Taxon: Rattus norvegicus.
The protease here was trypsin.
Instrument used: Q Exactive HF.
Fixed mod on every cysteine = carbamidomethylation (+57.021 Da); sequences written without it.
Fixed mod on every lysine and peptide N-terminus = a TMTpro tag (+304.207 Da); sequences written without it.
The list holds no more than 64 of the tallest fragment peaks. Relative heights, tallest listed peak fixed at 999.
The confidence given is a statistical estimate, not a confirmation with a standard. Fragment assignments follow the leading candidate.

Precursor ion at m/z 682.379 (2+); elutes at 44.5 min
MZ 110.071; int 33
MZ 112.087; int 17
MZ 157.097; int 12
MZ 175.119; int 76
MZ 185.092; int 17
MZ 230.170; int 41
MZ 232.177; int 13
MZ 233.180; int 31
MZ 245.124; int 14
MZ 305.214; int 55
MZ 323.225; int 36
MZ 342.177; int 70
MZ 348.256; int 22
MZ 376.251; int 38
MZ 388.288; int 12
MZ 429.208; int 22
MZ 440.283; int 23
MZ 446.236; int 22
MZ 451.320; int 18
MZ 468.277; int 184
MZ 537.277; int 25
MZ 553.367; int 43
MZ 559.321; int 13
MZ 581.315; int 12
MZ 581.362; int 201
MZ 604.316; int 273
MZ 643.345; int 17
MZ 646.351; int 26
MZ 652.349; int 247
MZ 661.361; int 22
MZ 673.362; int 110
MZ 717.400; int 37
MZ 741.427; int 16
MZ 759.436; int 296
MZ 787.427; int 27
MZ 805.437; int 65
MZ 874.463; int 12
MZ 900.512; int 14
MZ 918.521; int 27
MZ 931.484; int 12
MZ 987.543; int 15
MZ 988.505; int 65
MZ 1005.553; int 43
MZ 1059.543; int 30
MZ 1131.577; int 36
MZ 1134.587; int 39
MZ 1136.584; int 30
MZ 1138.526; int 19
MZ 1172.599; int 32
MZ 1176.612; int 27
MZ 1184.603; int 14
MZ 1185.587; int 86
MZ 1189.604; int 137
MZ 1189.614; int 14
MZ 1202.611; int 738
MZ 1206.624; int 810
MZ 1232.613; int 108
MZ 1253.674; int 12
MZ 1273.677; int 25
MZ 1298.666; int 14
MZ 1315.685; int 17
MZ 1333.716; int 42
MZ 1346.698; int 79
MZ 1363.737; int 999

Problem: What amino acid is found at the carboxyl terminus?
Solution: R (arginine).

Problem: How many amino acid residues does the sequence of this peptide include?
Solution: The peptide has 11 residues.

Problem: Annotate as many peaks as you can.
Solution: immonium R-NH3 112.087, y1+ 175.119, y2-NH3+ 245.124, whole tag 305.214, y3-NH3+ 342.177, a1+ 348.256, b1+ 376.251, y4-NH3+ 429.208, y4+ 446.236, y5+ 559.321, y6+ 646.351, y7-H2O+ 741.427, y7+ 759.436, b6-H2O+ 787.427, b6+ 805.437, y8+ 874.463, b7-H2O+ 900.512, b7+ 918.521, y9+ 931.484, b8-H2O+ 987.543, y10+ 988.505, b8+ 1005.553

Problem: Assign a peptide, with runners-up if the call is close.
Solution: AGGDLSLSPSR, probability 99%

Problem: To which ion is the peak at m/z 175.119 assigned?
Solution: The m/z 175.119 peak is y1+, meaning the last residue (R), charge 1+.

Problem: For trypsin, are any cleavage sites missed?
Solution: No, none.

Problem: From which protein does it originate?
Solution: Brain-enriched guanylate kinase-associated protein (Begain, O88881), residues 514 to 524.

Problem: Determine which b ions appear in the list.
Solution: b1, b6, b7 and b8.